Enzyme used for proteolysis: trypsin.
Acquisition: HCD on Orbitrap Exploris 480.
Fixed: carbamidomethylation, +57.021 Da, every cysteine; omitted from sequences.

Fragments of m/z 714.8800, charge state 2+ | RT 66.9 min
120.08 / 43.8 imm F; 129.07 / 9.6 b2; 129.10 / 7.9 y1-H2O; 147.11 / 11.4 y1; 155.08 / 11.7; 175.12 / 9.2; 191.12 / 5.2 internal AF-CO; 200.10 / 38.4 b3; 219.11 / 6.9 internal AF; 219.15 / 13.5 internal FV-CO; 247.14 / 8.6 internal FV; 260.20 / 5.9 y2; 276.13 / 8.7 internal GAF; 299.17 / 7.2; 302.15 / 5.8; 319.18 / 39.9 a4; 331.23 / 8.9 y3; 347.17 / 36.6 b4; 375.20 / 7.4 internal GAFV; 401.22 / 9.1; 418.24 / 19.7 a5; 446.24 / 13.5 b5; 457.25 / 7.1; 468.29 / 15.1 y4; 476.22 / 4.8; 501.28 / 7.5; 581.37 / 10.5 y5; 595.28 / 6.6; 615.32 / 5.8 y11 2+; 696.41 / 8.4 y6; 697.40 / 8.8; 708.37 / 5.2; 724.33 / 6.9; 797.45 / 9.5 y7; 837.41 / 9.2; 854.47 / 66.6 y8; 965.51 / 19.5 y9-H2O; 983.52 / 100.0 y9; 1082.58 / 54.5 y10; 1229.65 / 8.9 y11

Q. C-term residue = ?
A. K (lysine).

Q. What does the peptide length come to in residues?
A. It contains 14 residues.

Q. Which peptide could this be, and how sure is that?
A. AGAFVEGTDIHALK
P(correct): 99%